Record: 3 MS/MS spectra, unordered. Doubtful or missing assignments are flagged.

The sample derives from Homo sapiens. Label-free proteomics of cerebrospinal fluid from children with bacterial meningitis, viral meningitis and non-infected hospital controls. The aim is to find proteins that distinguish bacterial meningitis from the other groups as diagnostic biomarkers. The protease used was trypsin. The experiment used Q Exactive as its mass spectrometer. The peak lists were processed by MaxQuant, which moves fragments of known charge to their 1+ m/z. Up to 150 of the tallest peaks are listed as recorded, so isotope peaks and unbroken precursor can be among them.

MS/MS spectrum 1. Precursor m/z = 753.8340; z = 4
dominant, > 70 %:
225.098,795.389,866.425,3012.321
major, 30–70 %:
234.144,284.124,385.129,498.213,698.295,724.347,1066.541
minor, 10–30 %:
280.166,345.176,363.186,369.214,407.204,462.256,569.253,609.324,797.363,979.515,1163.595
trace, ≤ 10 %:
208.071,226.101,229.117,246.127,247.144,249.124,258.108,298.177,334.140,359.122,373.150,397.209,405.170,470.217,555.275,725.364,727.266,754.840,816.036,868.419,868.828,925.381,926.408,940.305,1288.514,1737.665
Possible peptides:
  SHC(+57.02)IAEVENDEM(+15.99)PADLPSLAADFVESK + a sodium ion in place of a proton (+21.982 Da) (site open)	85%
  SHC(+57.02)IAEVENDEMP(+15.99)ADLPSLAADFVESK, carrying a sodium ion in place of a proton (+21.982 Da) at an undetermined site	5%
Fragment ions (first sequence):
parent: 3012.32
b2: 225.10
y8: 866.43
y7: 795.39
internal-PAD: 284.12
b3: 385.13
y2: 234.14
b6: 698.30
b4: 498.21
y6: 724.35
y10: 1066.54
y5: 609.32
b5: 569.25
b7: 797.36
y3: 363.19
y3-H2O: 345.18
y11: 1163.60
y9: 979.52
y4: 462.26
internal-LPS-H2O: 280.17
internal-PSLA: 369.21
internal-EV: 229.12
b8: 926.41
internal-LPS: 298.18
b15(2+): 868.83
b12(2+): 727.27
b2 isotope: 226.10
internal-ADF: 334.14
b16(2+): 925.38
internal-FV: 247.14
a4: 470.22
internal-PSLAAD: 555.28
internal-PADL: 397.21
internal-AAD: 258.11

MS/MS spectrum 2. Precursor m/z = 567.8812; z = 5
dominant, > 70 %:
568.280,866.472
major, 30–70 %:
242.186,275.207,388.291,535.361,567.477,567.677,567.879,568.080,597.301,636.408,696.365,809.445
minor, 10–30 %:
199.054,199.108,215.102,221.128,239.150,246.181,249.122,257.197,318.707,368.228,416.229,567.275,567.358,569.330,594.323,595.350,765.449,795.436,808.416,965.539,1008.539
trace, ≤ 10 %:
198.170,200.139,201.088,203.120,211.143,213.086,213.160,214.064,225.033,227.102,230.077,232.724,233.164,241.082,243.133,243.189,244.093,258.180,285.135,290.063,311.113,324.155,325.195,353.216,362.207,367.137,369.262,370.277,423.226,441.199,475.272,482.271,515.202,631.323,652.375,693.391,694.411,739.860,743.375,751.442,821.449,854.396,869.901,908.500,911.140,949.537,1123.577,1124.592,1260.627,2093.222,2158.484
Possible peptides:
  LVRPE(+57.02)VDVMC(+57.02)TAFHDNEETFLKK	55%
  (+57.02)-LVRPEVDVMC(+57.02)TAFHDNEETFLKK	15%
Fragment ions (first sequence):
b7: 866.47
parent(5+) 2nd isotope: 568.28
y2: 275.21
parent(5+): 567.88
parent(5+) isotope: 568.08
y4: 535.36
y3: 388.29
internal-LK: 242.19
y5: 636.41
b8: 965.54
y8: 1008.54
internal-VD: 215.10
internal-TF-CO: 221.13
y5(2+): 318.71
internal-TF: 249.12
y2-H2O: 257.20
y6: 765.45
internal-FH: 285.14
y2-NH3: 258.18
b5: 652.38
internal-NE: 244.09
internal-DN: 230.08
b6: 751.44
y12(2+): 739.86
b21(3+): 854.40
internal-TFL: 362.21
b2: 213.16
y10: 1260.63
internal-LK isotope: 243.19
b3: 369.26
internal-HDN: 367.14

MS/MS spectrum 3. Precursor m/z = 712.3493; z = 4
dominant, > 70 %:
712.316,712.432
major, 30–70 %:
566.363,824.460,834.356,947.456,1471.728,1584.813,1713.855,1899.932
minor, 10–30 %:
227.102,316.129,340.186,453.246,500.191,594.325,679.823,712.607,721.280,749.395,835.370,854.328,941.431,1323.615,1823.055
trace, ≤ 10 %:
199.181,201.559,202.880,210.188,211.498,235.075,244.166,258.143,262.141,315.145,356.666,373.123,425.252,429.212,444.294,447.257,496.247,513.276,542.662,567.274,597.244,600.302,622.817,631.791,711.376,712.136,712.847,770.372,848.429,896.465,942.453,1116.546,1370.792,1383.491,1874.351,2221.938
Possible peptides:
  SM(+15.99)GGKEDLIWELLNQAQEH(+57.02)FGKDK	55%
  SM(+15.99)GGKEDLIWELLNQAQE(+57.02)HFGKDK	20%
Fragment ions (first sequence):
y12: 1471.73
y14: 1713.86
y15: 1899.93
y13: 1584.81
b9: 947.46
y11(2+): 679.82
internal-WE: 316.13
y5: 594.33
b7: 721.28
b11(2+): 631.79
b2: 235.08
y14-H2O(2+): 848.43
b8-CH4SO: 770.37
y9: 1116.55
y2: 262.14
b10(2+): 567.27
y4: 447.26
internal-IWE: 429.21
internal-KE: 258.14